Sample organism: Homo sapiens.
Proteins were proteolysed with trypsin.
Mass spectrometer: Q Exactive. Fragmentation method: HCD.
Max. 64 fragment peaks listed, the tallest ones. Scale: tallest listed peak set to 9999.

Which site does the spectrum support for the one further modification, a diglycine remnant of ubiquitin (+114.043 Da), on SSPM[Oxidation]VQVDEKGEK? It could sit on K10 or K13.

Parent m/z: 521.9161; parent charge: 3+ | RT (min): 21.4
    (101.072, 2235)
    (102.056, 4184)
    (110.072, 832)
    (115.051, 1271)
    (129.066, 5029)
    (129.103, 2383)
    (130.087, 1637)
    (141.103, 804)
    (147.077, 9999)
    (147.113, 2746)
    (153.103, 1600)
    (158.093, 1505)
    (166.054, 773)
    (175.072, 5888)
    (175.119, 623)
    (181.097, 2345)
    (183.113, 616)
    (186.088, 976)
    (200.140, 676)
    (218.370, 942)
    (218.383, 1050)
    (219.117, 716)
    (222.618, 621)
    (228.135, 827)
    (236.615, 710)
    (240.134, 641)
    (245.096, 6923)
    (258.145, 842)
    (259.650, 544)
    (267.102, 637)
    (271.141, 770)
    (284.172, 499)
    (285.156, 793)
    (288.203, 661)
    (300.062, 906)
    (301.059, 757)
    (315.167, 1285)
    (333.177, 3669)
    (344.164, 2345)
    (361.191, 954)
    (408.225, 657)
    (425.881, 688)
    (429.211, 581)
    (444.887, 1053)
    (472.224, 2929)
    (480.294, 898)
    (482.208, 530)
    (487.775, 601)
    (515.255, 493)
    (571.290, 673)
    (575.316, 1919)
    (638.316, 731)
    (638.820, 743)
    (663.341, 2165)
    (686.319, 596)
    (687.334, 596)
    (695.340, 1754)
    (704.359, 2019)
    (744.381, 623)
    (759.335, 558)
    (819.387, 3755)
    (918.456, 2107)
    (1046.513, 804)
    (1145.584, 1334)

SSPM[Oxidation]VQVDEK[GG]GEK, with K10 as the site. The evidence from y1 at 147.113 and y3 at 333.177 fits K10 and not K13.

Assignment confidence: near certain
What each peak is:
147.077 a2
245.096 internal PM[Oxidation]
175.072 b2
102.056 E immonium
819.387 y6
333.177 y3
472.224 internal PM[Oxidation]VQ
147.113 y1
129.103 y1-H2O
344.164 internal PM[Oxidation]V
101.072 Q immonium
663.341 y11-CH4SO^2
918.456 y7
704.359 y5
575.316 y4
695.340 y11^2
130.087 y1-NH3
1145.584 y9
315.167 y3-H2O
258.145 y2-H2O
228.135 internal VQ
1046.513 y8
200.140 internal VQ-CO
571.290 internal PM[Oxidation]VQV
687.334 y5-NH3
686.319 internal PM[Oxidation]VQVD
429.211 internal EK[GG]G